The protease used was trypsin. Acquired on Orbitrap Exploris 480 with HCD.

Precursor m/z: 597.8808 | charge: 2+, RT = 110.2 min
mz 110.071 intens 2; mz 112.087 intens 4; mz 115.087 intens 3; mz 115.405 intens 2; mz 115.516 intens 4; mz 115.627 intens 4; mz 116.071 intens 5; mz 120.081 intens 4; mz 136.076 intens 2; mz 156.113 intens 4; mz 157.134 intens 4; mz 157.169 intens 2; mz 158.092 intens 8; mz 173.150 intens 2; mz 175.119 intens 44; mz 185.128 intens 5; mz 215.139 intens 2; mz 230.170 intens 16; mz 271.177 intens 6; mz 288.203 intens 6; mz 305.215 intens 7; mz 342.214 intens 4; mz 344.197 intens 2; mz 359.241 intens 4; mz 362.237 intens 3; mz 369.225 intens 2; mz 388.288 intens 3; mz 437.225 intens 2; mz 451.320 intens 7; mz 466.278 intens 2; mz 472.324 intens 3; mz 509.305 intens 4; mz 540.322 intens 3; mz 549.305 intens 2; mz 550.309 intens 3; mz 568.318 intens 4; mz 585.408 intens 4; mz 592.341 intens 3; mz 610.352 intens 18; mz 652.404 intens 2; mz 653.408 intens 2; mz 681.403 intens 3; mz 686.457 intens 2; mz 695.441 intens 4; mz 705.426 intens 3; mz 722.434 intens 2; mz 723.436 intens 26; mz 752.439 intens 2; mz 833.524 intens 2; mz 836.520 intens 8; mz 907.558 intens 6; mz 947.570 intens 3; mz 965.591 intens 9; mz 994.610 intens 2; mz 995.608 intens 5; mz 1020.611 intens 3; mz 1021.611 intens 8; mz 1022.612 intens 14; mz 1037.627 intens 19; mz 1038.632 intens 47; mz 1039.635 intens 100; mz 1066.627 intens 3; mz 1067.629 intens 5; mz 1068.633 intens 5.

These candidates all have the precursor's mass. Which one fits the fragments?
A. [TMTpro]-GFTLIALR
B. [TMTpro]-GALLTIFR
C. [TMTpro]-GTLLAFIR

The answer is A, [TMTpro]-GFTLIALR. Matched b and y ions stand at 13 for A, 3 for B and 5 for C.

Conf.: confident
Fragment matches: Imm-R-NH3 112.087, Imm-F 120.081, y1-NH3+ 158.092, y1+ 175.119, y2-NH3+ 271.177, y2+ 288.203, whole tag 305.215, y3-NH3+ 342.214, y3+ 359.241, b1+ 362.237, y4+ 472.324, b2+ 509.305, y5+ 585.408, b3-H2O+ 592.341, b3+ 610.352, y6+ 686.457, a4+ 695.441, b4-H2O+ 705.426, b4+ 723.436, y7+ 833.524, b5+ 836.520, b6+ 907.558